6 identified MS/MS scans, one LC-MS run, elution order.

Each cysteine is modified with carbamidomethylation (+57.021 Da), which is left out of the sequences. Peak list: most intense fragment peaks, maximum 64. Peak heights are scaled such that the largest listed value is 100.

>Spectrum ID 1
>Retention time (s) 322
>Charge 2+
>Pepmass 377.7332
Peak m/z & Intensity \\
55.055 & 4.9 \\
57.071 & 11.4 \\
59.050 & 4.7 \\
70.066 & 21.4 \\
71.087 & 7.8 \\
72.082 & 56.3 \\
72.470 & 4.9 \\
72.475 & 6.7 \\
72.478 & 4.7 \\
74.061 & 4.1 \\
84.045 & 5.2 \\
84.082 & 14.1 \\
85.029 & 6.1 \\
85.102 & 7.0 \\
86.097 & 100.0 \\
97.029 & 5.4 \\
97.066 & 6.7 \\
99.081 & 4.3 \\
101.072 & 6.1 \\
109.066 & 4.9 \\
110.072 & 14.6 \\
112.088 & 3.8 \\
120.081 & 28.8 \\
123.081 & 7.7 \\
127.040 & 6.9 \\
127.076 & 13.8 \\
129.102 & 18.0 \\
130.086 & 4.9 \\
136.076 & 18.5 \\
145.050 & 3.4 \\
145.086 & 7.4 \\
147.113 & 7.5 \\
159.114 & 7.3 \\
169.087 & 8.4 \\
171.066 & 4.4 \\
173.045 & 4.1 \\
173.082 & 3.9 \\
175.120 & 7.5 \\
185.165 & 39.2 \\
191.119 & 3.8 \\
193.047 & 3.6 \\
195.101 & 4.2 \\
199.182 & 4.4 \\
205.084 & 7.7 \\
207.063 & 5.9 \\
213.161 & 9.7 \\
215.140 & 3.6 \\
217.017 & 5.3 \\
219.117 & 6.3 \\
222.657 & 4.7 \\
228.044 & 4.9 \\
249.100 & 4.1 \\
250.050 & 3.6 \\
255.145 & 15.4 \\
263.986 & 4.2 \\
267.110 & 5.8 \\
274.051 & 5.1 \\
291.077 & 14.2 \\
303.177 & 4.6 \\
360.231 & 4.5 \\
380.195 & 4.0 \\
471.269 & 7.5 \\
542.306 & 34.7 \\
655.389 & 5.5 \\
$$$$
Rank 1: VLAAQPR
Posterior probability: 95%
Ions assigned: y1 175.12 | y4 471.27 | y5 542.31 | y6 655.39 | b2 213.16 | y2-NH3 255.15 | a2 185.17 | imm P 70.07 | imm V 72.08 | imm Q-NH3 84.05 | imm L/I 86.10 | imm Q 101.07 | imm R-NH3 112.09

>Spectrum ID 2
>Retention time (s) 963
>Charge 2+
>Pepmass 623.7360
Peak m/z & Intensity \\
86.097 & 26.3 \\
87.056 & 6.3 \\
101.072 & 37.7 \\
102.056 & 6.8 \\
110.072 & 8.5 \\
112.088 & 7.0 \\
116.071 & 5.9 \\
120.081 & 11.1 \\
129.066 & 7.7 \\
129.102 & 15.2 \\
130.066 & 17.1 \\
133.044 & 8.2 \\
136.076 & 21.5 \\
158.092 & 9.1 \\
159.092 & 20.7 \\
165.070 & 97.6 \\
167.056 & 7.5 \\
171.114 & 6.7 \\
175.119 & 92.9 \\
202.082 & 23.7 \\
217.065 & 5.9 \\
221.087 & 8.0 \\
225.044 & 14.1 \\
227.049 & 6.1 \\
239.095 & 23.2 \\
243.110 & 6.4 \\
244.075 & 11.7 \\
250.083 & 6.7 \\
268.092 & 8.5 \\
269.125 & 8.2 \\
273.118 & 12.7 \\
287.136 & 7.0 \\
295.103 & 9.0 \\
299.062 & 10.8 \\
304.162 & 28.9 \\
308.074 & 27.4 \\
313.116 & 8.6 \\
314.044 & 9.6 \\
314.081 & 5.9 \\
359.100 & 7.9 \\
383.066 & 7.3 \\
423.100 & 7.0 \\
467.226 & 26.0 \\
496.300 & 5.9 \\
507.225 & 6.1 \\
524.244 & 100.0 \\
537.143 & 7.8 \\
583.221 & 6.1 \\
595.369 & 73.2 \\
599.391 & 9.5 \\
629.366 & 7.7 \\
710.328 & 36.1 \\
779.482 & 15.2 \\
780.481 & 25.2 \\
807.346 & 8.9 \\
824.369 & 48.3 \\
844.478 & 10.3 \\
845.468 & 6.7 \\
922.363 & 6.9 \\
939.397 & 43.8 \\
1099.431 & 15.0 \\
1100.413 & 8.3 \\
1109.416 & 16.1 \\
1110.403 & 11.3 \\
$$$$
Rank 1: M[Oxidation]CDNWGYER
Posterior probability: 99%
Ions assigned: y1 175.12 | y2 304.16 | y3 467.23 | y4 524.24 | y5 710.33 | y6 824.37 | y7 939.40 | y8 1099.43 | b2 308.07 | b3 423.10 | b4 537.14 | y1-NH3 158.09 | y2-NH3 287.14 | y4-NH3 507.23 | y6-NH3 807.35 | y7-NH3 922.36 | b2-CH4SO 244.08 | b3-CH4SO 359.10 | imm N 87.06 | imm E 102.06 | imm R-NH3 112.09 | imm C(cam) 133.04 | imm Y 136.08 | imm W 159.09

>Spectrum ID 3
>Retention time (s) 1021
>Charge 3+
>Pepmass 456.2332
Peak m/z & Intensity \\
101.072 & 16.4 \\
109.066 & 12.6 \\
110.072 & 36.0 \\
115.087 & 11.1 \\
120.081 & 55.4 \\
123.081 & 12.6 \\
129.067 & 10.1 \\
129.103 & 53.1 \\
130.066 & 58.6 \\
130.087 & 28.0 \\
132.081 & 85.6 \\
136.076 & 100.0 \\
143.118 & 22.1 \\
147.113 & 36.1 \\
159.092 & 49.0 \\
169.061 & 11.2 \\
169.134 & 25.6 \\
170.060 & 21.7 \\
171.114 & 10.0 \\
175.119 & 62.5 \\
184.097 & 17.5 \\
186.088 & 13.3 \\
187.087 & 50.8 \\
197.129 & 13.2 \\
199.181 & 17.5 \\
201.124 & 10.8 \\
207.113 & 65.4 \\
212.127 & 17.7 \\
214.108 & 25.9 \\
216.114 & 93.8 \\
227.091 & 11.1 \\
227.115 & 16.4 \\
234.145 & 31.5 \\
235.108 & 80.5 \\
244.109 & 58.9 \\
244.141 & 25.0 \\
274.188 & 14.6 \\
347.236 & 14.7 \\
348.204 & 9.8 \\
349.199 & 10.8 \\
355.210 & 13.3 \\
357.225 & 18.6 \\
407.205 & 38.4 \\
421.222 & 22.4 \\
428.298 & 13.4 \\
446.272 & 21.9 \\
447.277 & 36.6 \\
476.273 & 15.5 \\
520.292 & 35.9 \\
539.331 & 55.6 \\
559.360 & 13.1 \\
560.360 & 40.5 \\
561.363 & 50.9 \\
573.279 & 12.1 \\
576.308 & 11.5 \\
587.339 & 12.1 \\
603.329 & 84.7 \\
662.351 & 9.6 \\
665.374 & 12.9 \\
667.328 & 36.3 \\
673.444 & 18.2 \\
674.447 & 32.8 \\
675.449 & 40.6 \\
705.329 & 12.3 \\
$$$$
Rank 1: SRYPSNWELSK
Posterior probability: 99%
Ions assigned: y1 147.11 | y2 234.15 | y4 476.27 | y5 662.35 | b2 244.14 | b3 407.21 | b6 705.33 | y1-H2O 129.10 | y1-NH3 130.09 | b2-NH3 227.12 | b5-H2O 573.28 | imm Y 136.08 | imm W 159.09

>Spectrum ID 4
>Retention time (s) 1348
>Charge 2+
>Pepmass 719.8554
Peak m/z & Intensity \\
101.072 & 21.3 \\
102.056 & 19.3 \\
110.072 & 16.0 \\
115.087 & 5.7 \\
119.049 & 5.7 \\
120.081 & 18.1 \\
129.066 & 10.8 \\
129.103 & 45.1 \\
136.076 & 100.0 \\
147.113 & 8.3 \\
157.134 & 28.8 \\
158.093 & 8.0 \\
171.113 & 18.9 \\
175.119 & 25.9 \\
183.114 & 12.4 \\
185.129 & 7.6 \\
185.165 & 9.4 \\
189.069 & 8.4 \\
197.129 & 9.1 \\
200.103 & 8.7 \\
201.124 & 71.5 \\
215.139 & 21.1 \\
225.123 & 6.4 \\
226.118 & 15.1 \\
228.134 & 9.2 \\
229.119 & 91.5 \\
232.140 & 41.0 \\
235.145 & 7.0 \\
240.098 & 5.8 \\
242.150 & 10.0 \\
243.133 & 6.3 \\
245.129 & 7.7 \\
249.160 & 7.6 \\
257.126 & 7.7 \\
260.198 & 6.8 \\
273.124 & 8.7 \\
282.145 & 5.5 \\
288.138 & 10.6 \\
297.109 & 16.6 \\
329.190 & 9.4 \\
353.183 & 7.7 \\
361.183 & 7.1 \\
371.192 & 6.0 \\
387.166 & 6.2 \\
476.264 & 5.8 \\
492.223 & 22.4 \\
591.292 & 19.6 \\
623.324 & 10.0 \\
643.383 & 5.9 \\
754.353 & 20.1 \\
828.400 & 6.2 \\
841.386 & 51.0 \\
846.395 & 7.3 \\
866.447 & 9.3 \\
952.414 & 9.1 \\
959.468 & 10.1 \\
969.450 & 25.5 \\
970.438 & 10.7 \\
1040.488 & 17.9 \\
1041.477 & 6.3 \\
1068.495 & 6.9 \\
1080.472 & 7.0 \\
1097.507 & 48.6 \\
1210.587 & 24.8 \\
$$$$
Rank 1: VELGAQSYVMEGR
Posterior probability: 99%
Ions assigned: y1 175.12 | y2 232.14 | y3 361.18 | y4 492.22 | y5 591.29 | y6 754.35 | y7 841.39 | y8 969.45 | y9 1040.49 | y10 1097.51 | y11 1210.59 | b2 229.12 | y1-NH3 158.09 | y8-NH3 952.41 | y10-NH3 1080.47 | a2 201.12 | internal-GA 129.07 | internal-LG 171.11 | internal-AQ 200.10 | internal-EL-CO 215.14 | internal-EL-H2O 225.12 | internal-LGA 242.15 | internal-EL 243.13 | internal-GAQ 257.13 | internal-ELGA 371.19 | imm Q 101.07 | imm E 102.06 | imm Y 136.08

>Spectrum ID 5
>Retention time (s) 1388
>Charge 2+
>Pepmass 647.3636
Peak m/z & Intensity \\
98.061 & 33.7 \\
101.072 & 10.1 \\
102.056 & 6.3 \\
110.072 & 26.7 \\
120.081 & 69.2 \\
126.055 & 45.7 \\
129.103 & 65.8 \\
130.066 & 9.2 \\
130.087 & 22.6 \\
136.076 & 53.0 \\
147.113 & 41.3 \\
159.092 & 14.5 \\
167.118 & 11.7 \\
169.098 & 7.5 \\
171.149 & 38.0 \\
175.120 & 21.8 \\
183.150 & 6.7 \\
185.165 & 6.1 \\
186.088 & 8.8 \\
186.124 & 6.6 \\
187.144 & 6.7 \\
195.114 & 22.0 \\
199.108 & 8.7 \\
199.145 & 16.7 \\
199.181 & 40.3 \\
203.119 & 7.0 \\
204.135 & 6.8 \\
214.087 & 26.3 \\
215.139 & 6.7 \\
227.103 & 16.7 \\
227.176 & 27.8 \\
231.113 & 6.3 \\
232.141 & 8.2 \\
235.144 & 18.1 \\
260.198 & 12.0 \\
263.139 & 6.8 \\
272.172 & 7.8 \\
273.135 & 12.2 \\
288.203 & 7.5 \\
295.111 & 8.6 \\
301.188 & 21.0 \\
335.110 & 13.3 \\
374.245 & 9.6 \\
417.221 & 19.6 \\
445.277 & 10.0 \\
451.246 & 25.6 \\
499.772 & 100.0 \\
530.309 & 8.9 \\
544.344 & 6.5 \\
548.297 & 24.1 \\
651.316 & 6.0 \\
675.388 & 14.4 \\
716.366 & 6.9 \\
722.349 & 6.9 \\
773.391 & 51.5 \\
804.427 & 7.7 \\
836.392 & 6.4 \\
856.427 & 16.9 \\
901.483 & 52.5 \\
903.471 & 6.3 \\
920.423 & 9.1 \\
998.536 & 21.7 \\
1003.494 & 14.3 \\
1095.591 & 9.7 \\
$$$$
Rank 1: VVPPPEMVANLK
Posterior probability: 90%
Ions assigned: y1 147.11 | y2 260.20 | y3 374.25 | y4 445.28 | y5 544.34 | y6 675.39 | y7 804.43 | y8 901.48 | y8++ 451.25 | y9 998.54 | y9++ 499.77 | y10 1095.59 | y10++ 548.30 | b2 199.15 | y1-H2O 129.10 | y1-NH3 130.09 | a2 171.15 | internal-PPPEMV 651.32 | imm E 102.06
Likely co-fragmented peptide: LLFM[Oxidation]GGEIGQGR [z=2] - y1 175.12 | b2 227.18 | y2 232.14 | y4 417.22 | y5 530.31 | y7 716.37 | y8 773.39 | y9 920.42

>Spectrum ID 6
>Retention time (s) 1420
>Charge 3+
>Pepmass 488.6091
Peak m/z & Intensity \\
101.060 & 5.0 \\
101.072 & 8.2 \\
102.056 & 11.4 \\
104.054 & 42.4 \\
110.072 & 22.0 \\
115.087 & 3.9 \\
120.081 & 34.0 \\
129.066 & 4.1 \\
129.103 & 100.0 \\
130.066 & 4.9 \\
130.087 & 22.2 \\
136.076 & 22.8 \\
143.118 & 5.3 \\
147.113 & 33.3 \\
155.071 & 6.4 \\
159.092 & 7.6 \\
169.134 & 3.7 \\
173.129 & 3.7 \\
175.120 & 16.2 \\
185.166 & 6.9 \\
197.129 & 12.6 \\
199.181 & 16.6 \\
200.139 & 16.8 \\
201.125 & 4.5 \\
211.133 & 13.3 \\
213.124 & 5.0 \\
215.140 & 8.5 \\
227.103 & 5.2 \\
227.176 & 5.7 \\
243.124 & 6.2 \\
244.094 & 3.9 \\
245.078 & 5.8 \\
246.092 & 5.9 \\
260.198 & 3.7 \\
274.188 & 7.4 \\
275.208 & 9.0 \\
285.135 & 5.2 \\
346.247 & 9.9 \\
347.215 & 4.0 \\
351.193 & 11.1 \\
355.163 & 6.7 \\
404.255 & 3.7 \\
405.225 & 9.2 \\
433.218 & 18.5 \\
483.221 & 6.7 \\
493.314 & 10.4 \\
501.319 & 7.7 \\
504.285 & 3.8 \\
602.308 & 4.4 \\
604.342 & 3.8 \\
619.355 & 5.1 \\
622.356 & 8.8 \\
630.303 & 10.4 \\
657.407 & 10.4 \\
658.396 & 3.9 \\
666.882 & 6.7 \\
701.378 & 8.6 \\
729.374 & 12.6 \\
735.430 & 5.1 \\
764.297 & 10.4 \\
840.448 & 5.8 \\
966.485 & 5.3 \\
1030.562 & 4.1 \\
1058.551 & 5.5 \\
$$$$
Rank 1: MNVREVLEFAKK
Posterior probability: 99%
Ions assigned: y1 147.11 | y2 275.21 | y3 346.25 | y4 493.31 | y5 622.36 | y11++ 666.88 | b2 246.09 | b5 630.30 | b6 729.37 | y1-H2O 129.10 | y1-NH3 130.09 | y5-H2O 604.34 | a5 602.31 | a6 701.38 | imm E 102.06 | imm M 104.05 | imm F 120.08

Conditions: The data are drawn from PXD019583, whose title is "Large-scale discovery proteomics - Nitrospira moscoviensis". Biological source: Nitrospira moscoviensis. The sample: strain: M-1; genome: NZ_CP011801.1; material: cells; medium: NOB mineral salts medium with nitrite; setting: membrane bioreactor, steady state; extract: membrane protein fraction (DDM solubilised). The protease used was trypsin. The instrument in this experiment was Q Exactive.